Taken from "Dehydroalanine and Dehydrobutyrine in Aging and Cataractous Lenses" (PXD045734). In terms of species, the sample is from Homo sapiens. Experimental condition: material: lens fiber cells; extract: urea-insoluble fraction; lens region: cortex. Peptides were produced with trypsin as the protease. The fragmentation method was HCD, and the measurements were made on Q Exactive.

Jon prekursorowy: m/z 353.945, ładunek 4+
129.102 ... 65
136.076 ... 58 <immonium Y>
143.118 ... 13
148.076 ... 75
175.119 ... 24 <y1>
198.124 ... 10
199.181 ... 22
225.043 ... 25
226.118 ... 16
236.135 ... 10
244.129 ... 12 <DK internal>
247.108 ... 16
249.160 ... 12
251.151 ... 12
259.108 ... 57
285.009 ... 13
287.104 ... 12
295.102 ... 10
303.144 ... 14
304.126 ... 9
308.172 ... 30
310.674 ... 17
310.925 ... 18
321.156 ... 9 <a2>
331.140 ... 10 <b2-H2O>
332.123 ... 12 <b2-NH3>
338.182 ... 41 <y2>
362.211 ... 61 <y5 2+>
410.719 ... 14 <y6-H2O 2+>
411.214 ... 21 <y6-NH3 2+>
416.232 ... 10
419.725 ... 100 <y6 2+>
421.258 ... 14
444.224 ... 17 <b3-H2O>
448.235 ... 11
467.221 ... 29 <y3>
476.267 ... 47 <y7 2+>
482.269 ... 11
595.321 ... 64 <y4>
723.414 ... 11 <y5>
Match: (cam)-QYLLDKKEYR
Conf.: 50%